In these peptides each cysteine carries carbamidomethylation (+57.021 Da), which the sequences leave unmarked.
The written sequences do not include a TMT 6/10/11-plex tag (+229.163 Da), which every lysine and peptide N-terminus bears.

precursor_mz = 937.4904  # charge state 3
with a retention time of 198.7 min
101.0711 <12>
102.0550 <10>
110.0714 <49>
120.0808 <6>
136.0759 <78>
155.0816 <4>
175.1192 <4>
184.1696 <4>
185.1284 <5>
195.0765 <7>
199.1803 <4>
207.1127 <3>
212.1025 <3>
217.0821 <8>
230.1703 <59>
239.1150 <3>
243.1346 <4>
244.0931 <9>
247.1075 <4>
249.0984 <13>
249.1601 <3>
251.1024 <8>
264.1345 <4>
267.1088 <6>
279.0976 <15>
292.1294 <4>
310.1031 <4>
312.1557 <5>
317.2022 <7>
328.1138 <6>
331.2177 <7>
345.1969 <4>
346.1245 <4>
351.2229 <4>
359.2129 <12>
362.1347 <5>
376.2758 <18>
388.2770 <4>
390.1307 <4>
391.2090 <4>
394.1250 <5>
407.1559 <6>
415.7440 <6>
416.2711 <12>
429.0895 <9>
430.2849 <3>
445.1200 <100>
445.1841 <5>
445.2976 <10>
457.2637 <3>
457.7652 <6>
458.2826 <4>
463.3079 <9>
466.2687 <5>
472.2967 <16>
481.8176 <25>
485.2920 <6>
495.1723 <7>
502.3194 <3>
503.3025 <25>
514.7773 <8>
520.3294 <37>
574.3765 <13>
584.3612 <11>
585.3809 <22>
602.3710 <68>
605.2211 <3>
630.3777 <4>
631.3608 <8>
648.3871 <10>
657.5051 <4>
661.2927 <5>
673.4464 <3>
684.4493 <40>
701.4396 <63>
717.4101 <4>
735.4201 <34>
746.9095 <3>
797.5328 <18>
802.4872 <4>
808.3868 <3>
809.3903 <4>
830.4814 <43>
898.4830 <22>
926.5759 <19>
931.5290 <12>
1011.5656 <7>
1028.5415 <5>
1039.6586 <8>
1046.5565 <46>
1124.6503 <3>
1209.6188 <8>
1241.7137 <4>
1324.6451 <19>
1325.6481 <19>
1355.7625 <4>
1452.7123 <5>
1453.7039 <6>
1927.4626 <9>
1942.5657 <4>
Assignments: 376.2758 is y1, 463.3079 is y2, 520.3294 is y3, 648.3871 is y4, 735.4201 is y5, 898.4830 is y6, 1011.5656 is y7, 1124.6503 is y8, 317.2022 is b1, 416.2711 is b2, 503.3025 is b3, 602.3710 is b4, 701.4396 is b5, 830.4814 is b6, 931.5290 is b7, 1046.5565 is b8, 1209.6188 is b9, 1324.6451 is b10, 1452.7123 is b11, 445.2976 is y2-18, 502.3194 is y3-18, 630.3777 is y4-18, 631.3608 is y4-17, 717.4101 is y5-18, 485.2920 is b3-18, 584.3612 is b4-18, 1028.5415 is b8-18, 388.2770 is a2, 574.3765 is a4, 673.4464 is a5, 802.4872 is a6, 185.1284 is internal AL, 217.0821 is internal TD, 244.0931 is internal DQ, 251.1024 is internal YS, 264.1345 is internal QY-28, 279.0976 is internal DY, 292.1294 is internal QY, 328.1138 is internal ETD-18, 346.1245 is internal ETD, 394.1250 is internal DYD, 407.1559 is internal YDQ, 495.1723 is internal TDYD, 101.0711 is imm. Q, 102.0550 is imm. E, 136.0759 is imm. Y, 230.1703 is cleaved tag, 1325.6481 is b10 isotope, 1453.7039 is b11 isotope
Likeliest peptide: SVSVVETDYDQYALLYSQGSK - very high, 99%
Mods: only the fixed ones | Molecular formula: C120[13C]8H198N26[15N]2O42 | Precursor error: +2.4 ppm | Bonds covered: 19 of 20 | Organism: Homo sapiens

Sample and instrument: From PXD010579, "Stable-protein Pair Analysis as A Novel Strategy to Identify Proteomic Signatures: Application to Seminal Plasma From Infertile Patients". Sampled organism(s): Homo sapiens. Proteins were subjected to digestion with trypsin. MS/MS on LTQ Orbitrap Velos, fragmentation by HCD.